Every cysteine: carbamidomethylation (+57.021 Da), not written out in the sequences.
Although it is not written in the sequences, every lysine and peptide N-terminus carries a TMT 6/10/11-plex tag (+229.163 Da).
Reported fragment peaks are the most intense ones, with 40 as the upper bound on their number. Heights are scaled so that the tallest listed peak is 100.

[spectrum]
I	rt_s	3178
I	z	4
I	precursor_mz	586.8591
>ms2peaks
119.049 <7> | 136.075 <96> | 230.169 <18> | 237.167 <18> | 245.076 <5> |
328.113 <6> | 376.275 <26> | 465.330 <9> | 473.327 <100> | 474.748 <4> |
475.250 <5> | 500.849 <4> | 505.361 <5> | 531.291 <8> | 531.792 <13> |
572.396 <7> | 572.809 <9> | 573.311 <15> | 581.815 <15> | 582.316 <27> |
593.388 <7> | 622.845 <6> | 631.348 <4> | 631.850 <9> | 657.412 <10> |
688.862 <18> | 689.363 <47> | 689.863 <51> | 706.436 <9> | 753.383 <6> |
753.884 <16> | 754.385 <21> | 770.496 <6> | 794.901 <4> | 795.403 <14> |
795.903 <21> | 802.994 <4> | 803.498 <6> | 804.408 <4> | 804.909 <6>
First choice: LINSLYPEGQAPVKK
ID confidence: 99%
Next best: none
Mods: only the fixed ones
Theoretical neutral mass: 2343.4135 Da
Explained intensity: 28%
Bonds covered: 7 of 14
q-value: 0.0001
Species: Mus musculus
Observed mass: 2343.407 Da
Marked peaks: 136.075 imm Y | 376.275 y(1)+ | 230.169 tag ion | 657.412 b(4)+ | 706.436 y(9)++ | 465.330 y(4)++ | 593.388 y(7)++ | 770.496 b(5)+ | 500.849 y(5)++

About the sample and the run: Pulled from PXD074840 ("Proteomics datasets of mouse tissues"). Organism of origin: Mus musculus. Sample details: strain: C57BL/6N; sex: male and female mixed in TMT set. Protein cleavage by trypsin. Fragment spectra were generated by HCD and measured on Orbitrap Exploris 240.